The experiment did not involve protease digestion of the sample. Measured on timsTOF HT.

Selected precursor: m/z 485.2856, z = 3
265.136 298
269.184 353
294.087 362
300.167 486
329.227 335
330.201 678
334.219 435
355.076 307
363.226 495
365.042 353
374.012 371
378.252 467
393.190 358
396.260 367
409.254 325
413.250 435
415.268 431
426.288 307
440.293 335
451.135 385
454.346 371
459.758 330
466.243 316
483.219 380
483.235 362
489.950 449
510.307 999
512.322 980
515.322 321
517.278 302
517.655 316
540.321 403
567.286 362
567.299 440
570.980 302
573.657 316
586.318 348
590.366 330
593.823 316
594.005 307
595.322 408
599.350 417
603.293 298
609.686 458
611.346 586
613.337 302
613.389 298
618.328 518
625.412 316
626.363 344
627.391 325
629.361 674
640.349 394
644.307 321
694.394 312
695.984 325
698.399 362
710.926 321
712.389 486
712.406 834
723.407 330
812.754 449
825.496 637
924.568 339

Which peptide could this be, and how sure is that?
AENGKLVINGKPIT
Reliability: high, 99%

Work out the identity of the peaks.
330.201	y3
413.250	b8²⁺
440.293	y4-H2O
454.346	int KLVI
483.219	b5-NH3
515.322	y5
595.322	b6-H2O
611.346	b12²⁺
613.337	b6
627.391	y12²⁺
629.361	y6
694.394	b7-H2O
712.406	b7
825.496	b8

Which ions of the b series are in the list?
b6, b7, b8 and b12.